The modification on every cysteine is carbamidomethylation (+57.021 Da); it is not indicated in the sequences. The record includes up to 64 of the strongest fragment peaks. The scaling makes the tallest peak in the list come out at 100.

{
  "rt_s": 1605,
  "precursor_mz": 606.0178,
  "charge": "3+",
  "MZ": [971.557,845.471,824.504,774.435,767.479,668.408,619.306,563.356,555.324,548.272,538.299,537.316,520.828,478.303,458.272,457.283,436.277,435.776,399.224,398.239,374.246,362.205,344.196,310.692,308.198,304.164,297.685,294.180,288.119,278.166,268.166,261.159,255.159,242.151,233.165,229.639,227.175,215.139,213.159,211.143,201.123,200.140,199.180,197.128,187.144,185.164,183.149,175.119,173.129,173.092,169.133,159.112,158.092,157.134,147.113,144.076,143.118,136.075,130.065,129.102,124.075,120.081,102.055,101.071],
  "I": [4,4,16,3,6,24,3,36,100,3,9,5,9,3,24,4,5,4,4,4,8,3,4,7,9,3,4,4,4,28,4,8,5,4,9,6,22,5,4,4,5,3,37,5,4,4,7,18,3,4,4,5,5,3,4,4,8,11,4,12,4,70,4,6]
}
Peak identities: y1 at 175.119, y4 at 458.272, y4 2+ at 229.639, y5 at 555.324, y5 2+ at 278.166, y6 at 668.408, y7 at 767.479, y8 at 824.504, y9 at 971.557, b2 at 227.175, b3 at 374.246, b7 at 774.435, b8 at 845.471, y1-NH3 at 158.092, y3-NH3 at 344.196, y5-H2O at 537.316, y5-NH3 at 538.299, a2 at 199.180, int(PV-CO) at 169.133, int(TA) at 173.092, int(LP-CO) at 183.149, int(VL-CO) at 185.164, int(LT-CO) at 187.144, int(PV) at 197.128, int(LP) at 211.143, int(VL) at 213.159, int(LT) at 215.139, int(IF-CO) at 233.165, int(IF) at 261.159, int(TAD) at 288.119, int(PPV) at 294.180, int(FGV) at 304.164, int(LPP) at 308.198, int(FLT) at 362.205, F immonium at 120.081
Putative peptide: IIFLTADAFGVLPPVSR 99%
Mass error: +1.2 ppm
Explained intensity: 73%
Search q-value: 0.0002
Residues the ladder does not order: L4-D7, P14-S16

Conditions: The proteins had been digested by trypsin. Instrument: Q Exactive HF; fragmentation: HCD.